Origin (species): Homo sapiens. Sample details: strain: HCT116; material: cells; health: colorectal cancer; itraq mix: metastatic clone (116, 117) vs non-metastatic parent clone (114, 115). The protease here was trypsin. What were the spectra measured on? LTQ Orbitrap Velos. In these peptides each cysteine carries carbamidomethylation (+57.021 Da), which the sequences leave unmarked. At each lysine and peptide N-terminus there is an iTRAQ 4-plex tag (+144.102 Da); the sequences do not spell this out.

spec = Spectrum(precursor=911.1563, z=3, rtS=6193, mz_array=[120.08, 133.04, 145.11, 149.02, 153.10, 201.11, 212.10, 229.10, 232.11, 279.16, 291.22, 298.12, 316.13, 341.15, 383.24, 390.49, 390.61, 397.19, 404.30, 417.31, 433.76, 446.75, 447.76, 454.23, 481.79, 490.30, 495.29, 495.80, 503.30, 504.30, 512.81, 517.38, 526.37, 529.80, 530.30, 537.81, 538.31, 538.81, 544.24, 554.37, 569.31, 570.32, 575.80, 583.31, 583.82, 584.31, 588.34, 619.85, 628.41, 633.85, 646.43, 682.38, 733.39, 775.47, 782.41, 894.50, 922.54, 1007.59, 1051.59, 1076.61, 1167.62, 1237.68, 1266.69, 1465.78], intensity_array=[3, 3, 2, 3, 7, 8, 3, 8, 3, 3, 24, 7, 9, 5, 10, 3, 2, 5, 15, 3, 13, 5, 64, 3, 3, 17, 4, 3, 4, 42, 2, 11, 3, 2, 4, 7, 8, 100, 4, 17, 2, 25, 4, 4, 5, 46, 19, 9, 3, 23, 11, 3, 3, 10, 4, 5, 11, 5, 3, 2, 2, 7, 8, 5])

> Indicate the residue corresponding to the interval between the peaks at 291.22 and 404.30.
For a gap of 113.08, the match is leucine or isoleucine (L/I), with residue mass 113.08.

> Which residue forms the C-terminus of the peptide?
K (lysine).

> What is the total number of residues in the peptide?
It has 19 residues.

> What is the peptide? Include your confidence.
KHPNEICVPMSVEFEELLK
Estimated confidence: 99%

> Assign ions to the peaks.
{"291.22": "y1+", "404.30": "y2+", "517.38": "y3+", "646.43": "y4+", "775.47": "y5+", "922.54": "y6+", "1051.59": "y7+", "1237.68": "y9+", "1465.78": "y11+", "733.39": "y11++", "417.31": "b1+", "554.37": "b2+", "383.24": "b4++", "894.50": "b5+", "447.76": "b5++", "1007.59": "b6+", "504.30": "b6++", "1167.62": "b7+", "584.31": "b7++", "1266.69": "b8+", "633.85": "b8++", "682.38": "b9++", "628.41": "y4-H2O+", "495.29": "b6-H2O++", "575.80": "b7-NH3++", "782.41": "b11-H2O++", "526.37": "a2+", "201.11": "int(PM-CO)", "212.10": "int(PN)", "229.10": "int(PM)", "298.12": "int(PMS-H2O)", "316.13": "int(PMS)", "341.15": "int(PNE)", "454.23": "int(PNEI)", "544.24": "int(PMSVE)", "120.08": "immonium F", "133.04": "immonium C(cam)", "145.11": "cleaved tag", "495.80": "b6-H2O++ 13C"}

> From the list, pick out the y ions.
y1, y2, y3, y4, y5, y6, y7, y9 and y11.